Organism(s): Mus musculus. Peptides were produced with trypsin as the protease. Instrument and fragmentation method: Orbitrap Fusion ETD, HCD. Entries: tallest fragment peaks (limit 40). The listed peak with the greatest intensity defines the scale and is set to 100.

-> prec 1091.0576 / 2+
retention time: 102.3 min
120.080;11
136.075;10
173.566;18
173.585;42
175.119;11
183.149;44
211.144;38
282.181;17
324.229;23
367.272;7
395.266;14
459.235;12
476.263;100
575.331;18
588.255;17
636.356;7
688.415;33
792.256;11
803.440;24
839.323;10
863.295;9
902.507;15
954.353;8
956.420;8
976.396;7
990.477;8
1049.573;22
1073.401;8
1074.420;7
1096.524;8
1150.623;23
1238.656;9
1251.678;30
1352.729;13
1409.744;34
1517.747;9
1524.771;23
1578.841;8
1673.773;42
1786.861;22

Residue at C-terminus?
Arginine [R].

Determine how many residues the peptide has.
It contains 20 residues.

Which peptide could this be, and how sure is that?
1. LAPILC(+45.99)DGTTTFVDLVPGFR: secure

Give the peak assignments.
- F immonium, 120.080
- y1, 175.119
- internal-PI-CO, 183.149
- internal-PI, 211.144
- b3, 282.181
- internal-PIL, 324.229
- a4, 367.272
- b4, 395.266
- y4-NH3, 459.235
- y4, 476.263
- y5, 575.331
- internal-PILC(+45.99)D, 588.255
- y6, 688.415
- y7, 803.440
- y8, 902.507
- y18-NH3 2+, 990.477
- y9, 1049.573
- y10, 1150.623
- y11, 1251.678
- y12, 1352.729
- y13, 1409.744
- y14, 1524.771
- y15, 1673.773
- y16, 1786.861

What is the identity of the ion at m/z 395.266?
That's b4 at m/z 395.266, in other words the first 4 residues (LAPI), charge 1+.